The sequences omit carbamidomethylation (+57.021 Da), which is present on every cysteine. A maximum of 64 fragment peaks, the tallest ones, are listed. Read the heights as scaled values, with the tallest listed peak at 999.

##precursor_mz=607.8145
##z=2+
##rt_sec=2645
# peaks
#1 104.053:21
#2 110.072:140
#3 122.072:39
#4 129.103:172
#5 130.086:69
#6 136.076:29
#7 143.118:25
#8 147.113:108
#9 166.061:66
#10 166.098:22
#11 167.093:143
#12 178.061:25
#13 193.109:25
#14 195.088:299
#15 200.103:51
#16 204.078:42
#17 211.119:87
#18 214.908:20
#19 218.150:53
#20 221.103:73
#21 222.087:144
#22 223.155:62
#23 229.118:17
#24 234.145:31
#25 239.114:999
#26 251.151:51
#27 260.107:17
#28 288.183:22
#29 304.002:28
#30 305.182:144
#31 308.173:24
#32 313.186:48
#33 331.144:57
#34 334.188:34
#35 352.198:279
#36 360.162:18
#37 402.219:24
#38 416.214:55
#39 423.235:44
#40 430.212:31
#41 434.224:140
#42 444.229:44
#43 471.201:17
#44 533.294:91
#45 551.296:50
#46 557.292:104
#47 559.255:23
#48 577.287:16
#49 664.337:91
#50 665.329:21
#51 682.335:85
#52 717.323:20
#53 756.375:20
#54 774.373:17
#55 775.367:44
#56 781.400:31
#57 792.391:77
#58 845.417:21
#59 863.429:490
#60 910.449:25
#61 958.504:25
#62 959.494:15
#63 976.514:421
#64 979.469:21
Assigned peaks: [(104.05, "imm M"), (110.07, "imm H"), (129.10, "y1-H2O"), (130.09, "y1-NH3"), (147.11, "y1"), (200.10, "internal AQ"), (211.12, "a2"), (218.15, "y2"), (221.10, "b2-H2O"), (223.16, "internal HI-CO"), (229.12, "internal VE"), (239.11, "b2"), (251.15, "internal HI"), (260.11, "internal QM"), (305.18, "y3"), (313.19, "internal IAQ"), (331.14, "internal AQM"), (334.19, "b3-H2O"), (352.20, "b3"), (416.21, "y4-H2O"), (423.24, "b4"), (430.21, "internal AQMV"), (434.22, "y4"), (444.23, "internal IAQM"), (533.29, "y5"), (551.30, "b5"), (557.29, "y10^2"), (664.34, "y6"), (682.34, "b6"), (775.37, "y7-NH3"), (781.40, "b7"), (792.39, "y7"), (845.42, "y8-H2O"), (863.43, "y8"), (910.45, "b8"), (958.50, "y9-H2O"), (959.49, "y9-NH3"), (976.51, "y9"), (979.47, "b9-H2O")]
Likeliest peptide: THIAQMVESAK
Chance of being right: 0.99
Modifications: none
Chemical formula: C51H87N15O17S
Matched intensity: 79%
Bonds covered: 10 of 10
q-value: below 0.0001
Precursor neutral mass: 1213.614 Da

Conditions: Organism(s): Helicobacter cinaedi CCUG 18818 = ATCC BAA-847. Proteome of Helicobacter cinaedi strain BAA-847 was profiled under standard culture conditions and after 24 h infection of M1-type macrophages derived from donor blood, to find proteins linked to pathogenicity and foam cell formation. Conditions of this sample: strain: ATCC BAA-847. The proteins were cleaved with trypsin. Instrument | Q Exactive HF.